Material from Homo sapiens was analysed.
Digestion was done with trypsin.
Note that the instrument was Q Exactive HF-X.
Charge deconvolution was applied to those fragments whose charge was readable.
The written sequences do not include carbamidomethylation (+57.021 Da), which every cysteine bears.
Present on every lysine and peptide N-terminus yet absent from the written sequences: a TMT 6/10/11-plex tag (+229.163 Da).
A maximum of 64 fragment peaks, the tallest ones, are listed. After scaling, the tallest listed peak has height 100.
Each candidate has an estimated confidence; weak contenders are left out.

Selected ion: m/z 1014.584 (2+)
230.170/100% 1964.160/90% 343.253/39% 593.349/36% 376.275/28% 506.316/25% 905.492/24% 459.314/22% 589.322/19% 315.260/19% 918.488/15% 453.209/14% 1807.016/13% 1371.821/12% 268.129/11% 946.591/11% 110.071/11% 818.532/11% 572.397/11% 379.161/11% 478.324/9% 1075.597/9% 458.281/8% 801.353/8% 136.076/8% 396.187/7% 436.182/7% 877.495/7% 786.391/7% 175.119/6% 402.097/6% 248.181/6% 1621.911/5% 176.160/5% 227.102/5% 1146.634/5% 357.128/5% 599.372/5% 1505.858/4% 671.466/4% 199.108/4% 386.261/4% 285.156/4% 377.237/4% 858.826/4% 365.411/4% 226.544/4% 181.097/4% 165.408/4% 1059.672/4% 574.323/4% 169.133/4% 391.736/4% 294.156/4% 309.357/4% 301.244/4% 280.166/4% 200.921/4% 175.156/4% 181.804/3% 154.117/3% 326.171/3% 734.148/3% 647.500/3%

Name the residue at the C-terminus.
Lysine, i.e. K.

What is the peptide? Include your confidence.
LYSPSQIGAFVLM[+15.9949]K (confident)

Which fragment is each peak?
[(136.076, "imm Y"), (230.170, "intact tag"), (315.260, "a1"), (343.253, "b1"), (376.275, "y1"), (459.314, "y2-CH4SO"), (478.324, "a2"), (506.316, "b2"), (572.397, "y3-CH4SO"), (593.349, "b3"), (671.466, "y4-CH4SO"), (818.532, "y5-CH4SO"), (877.495, "a6"), (905.492, "b6"), (946.591, "y7-CH4SO"), (1059.672, "y8-CH4SO"), (1075.597, "b8"), (1146.634, "b9"), (1371.821, "y11-CH4SO"), (1505.858, "b12"), (1621.911, "y13-CH4SO")]

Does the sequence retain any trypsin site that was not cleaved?
It has none.

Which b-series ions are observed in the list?
b1, b2, b3, b6, b8, b9 and b12.